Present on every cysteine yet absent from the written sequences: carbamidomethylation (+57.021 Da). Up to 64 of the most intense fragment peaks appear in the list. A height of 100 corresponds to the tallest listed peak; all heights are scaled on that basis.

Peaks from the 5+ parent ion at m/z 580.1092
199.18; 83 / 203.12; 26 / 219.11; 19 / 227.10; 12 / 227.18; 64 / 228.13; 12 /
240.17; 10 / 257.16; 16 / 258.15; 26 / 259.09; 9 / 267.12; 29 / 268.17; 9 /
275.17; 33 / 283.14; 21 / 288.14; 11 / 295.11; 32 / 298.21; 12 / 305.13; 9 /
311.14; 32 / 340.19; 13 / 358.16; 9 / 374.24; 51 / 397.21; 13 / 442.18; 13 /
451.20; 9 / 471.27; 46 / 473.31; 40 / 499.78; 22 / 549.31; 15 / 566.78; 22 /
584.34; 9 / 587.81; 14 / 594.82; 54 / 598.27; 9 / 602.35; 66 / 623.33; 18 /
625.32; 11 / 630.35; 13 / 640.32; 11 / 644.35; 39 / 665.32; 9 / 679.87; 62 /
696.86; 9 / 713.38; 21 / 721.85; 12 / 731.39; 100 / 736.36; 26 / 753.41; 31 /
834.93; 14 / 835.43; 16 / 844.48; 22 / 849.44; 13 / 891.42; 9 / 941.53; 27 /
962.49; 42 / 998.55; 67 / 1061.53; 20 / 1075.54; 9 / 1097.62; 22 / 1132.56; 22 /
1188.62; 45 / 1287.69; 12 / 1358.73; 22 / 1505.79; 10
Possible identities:
1) ILAGELDHLPEVAFYMVGPIEEVVQK, 99%
Chemical formula: C134H210N30O39S | Error: +0.1 ppm | Bond coverage: 17 of 25 | Protein: ATP synthase subunit beta (PSYICH_LOCUS10510, A0A9P0GE64) | Protein positions: 484-509 | Protein's organism: Psylliodes chrysocephalus | Observed mass: 2895.510 Da | Order taken from the database: G4-H8, L9-E11, Q25-K26
Fragment assignments: 731.39 y6 | 199.18 a2 | 998.55 y9 | 602.35 y5 | 227.18 b2 | 679.87 b13 2+ | 594.82 b11 2+ | 374.24 y3 | 471.27 y8 2+ | 1188.62 b11 | 473.31 y4 | 644.35 b12 2+ | 275.17 y2 | 311.14 int. FY | 295.11 int. YM | 753.41 b14 2+ | 267.12 int. YM-CO | 941.53 y8 | 258.15 y2-NH3 | 1097.62 y10 | 1358.73 b13 | 844.48 y7 | 499.78 y9 2+ | 283.14 int. FY-CO | 713.38 y6-H2O | 219.11 int. AF | 835.43 b15 2+ M+1 | 257.16 y2-H2O | 549.31 y10 2+ | 834.93 b15 2+ | 442.18 int. FYM | 397.21 int. PEVA | 849.44 b8 | 340.19 int. LPE | 298.21 b3 | 227.10 int. PE | 1287.69 b12 | 228.13 int. VQ | 288.14 int. MVG | 1505.79 b14 | 358.16 int. ELD | 268.17 int. GPI | 584.34 y5-H2O | 451.20 int. YMVG | 259.09 int. EE

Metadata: The analysed material came from Psylliodes chrysocephalus. Protease for the digest: trypsin. Data were collected with HCD fragmentation on Q Exactive.